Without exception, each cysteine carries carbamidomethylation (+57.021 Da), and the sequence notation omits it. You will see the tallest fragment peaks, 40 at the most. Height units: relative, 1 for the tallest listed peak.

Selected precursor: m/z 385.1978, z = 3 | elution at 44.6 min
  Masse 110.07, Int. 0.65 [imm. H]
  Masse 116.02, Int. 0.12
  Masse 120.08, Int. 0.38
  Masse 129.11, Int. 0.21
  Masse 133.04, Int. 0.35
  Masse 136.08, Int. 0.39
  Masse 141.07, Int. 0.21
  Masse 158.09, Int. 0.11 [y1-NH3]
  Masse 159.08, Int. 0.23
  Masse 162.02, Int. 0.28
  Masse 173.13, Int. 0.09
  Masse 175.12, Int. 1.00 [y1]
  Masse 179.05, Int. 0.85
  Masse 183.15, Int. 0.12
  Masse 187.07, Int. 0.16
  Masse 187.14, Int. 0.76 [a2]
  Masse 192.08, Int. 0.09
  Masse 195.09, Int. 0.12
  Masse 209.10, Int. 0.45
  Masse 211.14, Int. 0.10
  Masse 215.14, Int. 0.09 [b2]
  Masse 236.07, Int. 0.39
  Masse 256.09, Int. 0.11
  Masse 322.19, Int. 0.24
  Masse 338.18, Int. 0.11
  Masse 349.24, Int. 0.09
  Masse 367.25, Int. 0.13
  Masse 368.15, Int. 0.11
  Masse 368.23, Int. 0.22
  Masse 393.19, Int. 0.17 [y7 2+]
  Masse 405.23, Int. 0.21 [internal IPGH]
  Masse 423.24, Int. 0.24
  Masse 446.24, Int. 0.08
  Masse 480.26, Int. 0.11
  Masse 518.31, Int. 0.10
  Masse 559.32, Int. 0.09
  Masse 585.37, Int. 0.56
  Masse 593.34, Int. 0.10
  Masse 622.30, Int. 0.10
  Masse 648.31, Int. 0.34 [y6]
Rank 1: TIPGHGGIMDR (0.65)
Neutral mass: 1152.572 Da

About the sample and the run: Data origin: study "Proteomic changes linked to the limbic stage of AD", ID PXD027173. Taxon: Homo sapiens. Sample conditions: material: brain tissue, entorhinal cortex; clinical group: Alzheimer's disease (Braak stage III-IV); extract: NAS-d3 chemical acetylation, unenriched peptides (global proteome and acetylome). Proteolysis: trypsin. Measured on Q Exactive HF (HCD).